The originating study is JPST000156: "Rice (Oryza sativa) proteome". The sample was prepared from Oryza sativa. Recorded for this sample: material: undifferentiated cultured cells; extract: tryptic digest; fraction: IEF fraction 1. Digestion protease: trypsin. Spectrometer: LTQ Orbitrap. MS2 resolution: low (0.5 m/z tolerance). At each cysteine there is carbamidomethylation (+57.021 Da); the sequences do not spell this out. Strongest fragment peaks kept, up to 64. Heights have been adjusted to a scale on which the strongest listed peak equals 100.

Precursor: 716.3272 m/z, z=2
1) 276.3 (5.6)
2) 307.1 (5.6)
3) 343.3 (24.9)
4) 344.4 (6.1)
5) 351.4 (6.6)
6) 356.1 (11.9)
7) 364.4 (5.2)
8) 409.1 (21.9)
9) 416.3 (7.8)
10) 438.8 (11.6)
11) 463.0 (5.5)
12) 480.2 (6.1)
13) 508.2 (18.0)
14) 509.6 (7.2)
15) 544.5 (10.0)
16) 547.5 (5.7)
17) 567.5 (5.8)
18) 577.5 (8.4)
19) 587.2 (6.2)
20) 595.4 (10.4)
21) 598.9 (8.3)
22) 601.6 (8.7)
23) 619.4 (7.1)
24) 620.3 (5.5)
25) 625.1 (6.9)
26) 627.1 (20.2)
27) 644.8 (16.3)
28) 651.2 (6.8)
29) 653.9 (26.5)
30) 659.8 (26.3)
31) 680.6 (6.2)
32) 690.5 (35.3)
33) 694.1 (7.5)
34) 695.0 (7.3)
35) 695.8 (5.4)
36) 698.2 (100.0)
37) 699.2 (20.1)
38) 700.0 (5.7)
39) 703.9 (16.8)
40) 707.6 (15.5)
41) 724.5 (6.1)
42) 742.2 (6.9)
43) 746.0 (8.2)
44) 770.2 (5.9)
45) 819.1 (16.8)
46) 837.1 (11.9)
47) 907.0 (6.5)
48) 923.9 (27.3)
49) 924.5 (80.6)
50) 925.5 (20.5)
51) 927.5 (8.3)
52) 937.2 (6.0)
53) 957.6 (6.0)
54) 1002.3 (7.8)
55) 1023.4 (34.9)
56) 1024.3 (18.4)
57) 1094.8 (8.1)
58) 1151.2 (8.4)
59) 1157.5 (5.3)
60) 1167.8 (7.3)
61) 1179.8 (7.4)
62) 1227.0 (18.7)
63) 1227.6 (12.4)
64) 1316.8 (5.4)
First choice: GFGFVSFANGDDAK
Confidence in the match: 99%
Competing matches: none in contention
Chemical formula: C65H90N16O21
Calculated mass: 1430.6466 Da
Mass error: -4.7 ppm
Explained intensity: 33%
Backbone bonds with an ion: 7 of 13
From protein: Os01g0916600 protein (Os01g0916600, A0A0P0VC83)
Residues: 79-92
Species: Oryza sativa
Precursor neutral mass: 1430.640 Da
Ion assignments: 619.4 = y6, 690.5 = y7, 924.5 = y9, 1023.4 = y10, 1227.6 = y12, 409.1 = b4, 508.2 = b5, 595.4 = b6, 927.5 = b9, 724.5 = b7-H2O, 480.2 = a5, 707.6 = precursor-H2O^2, 925.5 = y9 M+1, 1024.3 = y10 M+1